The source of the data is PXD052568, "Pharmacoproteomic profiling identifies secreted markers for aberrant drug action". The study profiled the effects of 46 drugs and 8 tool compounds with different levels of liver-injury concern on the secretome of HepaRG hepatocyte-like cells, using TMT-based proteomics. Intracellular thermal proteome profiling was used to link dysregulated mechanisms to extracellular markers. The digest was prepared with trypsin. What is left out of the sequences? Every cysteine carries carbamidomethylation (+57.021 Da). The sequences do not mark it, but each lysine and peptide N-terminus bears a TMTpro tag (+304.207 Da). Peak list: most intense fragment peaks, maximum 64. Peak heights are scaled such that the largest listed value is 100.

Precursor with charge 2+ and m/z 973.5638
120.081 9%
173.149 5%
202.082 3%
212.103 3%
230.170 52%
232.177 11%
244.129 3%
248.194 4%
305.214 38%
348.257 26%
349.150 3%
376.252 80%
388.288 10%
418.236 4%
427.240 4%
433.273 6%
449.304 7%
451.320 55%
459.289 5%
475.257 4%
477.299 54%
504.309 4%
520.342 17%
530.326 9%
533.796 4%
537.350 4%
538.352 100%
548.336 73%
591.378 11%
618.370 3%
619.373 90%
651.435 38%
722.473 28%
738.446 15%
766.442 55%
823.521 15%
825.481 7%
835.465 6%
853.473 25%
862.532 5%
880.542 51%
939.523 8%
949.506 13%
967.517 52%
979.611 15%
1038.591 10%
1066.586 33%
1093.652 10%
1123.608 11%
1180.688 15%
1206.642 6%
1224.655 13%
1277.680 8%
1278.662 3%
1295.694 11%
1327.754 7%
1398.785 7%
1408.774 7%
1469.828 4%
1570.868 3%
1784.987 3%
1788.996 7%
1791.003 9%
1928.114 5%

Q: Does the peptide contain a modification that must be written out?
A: No, none to report.

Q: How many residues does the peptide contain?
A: The peptide has 14 residues.

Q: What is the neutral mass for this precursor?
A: Mass (neutral) 1945.113 Da, computed as (m/z − 1.00728) × 2.

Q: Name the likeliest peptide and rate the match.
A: ATAAFSNVGTAISK, probability 99%

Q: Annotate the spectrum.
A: 120.081 -> immonium F, 202.082 -> internal SN, 244.129 -> internal TAA, 305.214 -> cleaved tag, 348.257 -> a1, 349.150 -> internal FSN, 376.252 -> b1, 449.304 -> a2, 451.320 -> y1, 459.289 -> b2-H2O, 477.299 -> b2, 520.342 -> a3, 530.326 -> b3-H2O, 538.352 -> y2, 548.336 -> b3, 591.378 -> a4, 619.373 -> b4, 651.435 -> y3, 722.473 -> y4, 738.446 -> a5, 766.442 -> b5, 823.521 -> y5, 825.481 -> a6, 835.465 -> b6-H2O, 853.473 -> b6, 862.532 -> y6-H2O, 880.542 -> y6, 939.523 -> a7, 949.506 -> b7-H2O, 967.517 -> b7, 979.611 -> y7, 1038.591 -> a8, 1066.586 -> b8, 1093.652 -> y8, 1123.608 -> b9, 1180.688 -> y9, 1206.642 -> b10-H2O, 1224.655 -> b10, 1277.680 -> b11-H2O, 1278.662 -> b11-NH3, 1295.694 -> b11, 1327.754 -> y10, 1398.785 -> y11, 1408.774 -> b12, 1469.828 -> y12, 1570.868 -> y13

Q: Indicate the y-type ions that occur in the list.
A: y1, y2, y3, y4, y5, y6, y7, y8, y9, y10, y11, y12 and y13.

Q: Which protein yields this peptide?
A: Tumor protein D53 (TPD52L1, Q16890), residues 110 to 123.